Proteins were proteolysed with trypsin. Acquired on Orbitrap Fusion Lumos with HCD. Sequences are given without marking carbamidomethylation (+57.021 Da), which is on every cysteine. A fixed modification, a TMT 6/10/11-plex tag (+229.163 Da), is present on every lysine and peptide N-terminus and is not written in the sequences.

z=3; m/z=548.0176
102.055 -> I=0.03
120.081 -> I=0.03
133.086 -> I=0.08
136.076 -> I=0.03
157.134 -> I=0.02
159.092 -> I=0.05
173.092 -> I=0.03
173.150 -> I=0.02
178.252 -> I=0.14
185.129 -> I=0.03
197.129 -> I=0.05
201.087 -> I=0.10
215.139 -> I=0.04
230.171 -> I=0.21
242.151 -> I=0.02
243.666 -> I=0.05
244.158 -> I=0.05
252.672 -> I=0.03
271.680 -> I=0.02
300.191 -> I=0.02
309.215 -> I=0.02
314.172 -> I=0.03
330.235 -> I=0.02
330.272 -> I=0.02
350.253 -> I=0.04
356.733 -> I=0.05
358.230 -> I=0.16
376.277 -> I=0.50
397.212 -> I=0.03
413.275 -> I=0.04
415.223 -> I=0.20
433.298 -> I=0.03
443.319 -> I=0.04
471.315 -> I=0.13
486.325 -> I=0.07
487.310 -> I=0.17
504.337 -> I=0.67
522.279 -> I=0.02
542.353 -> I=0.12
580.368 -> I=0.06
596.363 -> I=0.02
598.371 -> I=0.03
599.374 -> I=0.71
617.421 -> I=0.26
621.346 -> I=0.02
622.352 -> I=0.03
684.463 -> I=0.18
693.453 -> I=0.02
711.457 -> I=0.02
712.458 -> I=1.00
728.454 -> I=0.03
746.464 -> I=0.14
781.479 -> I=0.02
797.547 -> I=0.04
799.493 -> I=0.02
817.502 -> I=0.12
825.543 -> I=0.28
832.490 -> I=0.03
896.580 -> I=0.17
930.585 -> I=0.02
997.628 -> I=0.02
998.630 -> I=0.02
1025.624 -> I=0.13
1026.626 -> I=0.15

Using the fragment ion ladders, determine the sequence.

The precursor, m/z 548.0176 with charge state 3+, has neutral mass 1641.031 Da.

y fragments, read from the C-terminus, starting with one water and one proton (19.018):
y1 376.277: +357.259 = K(+229.16)
y2 504.337: +128.060 = Q
y3 617.421: +113.084 = L/I
y4 746.464: +129.043 = E
y5 817.502: +71.038 = A
y6 930.585: +113.083 = L/I
The gap from the last y ion to the whole peptide (MH+) is 711.45, which corresponds to a gap (residues unknown)

In the b series, reading runs from the N-terminus and begins at a proton (1.007):
b1 358.230: +357.223 = Q with the terminal +229.16
b2 471.315: +113.085 = L/I
b3 542.353: +71.038 = A
b4 599.374: +57.021 = G
b5 712.458: +113.084 = L/I
b6 825.543: +113.085 = L/I
b7 896.580: +71.037 = A
b8 1025.624: +129.044 = E
Whole peptide (MH+, less water) minus the last b ion: 598.40 = a gap (residues unknown)

The matched peptide is QIAGLIAEIQK, calculated mass 1641.023 Da. The masses do not tell L from I, so that choice is not read from the ladders.

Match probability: 99%
Annotation: E immonium (102.055), internal IA-CO (157.134), internal AE-CO (173.092), internal IA (185.129), internal AE (201.087), tag ion (230.171), internal IQ (242.151), y2-NH3 2+ (244.158), y2 2+ (252.672), y3 2+ (309.215), internal IAE (314.172), a1 (330.235), b1 (358.230), y1 (376.277), a2 (443.319), b2 (471.315), y2-H2O (486.325), y2-NH3 (487.310), y2 (504.337), b3 (542.353), b4 (599.374), y3 (617.421), a5 (684.463), b5 (712.458), y4-H2O (728.454), y4 (746.464), a6 (797.547), y5-H2O (799.493), y5 (817.502), b6 (825.543), b7 (896.580), y6 (930.585), a8 (997.628), a8 13C (998.630), b8 (1025.624), b8 13C (1026.626)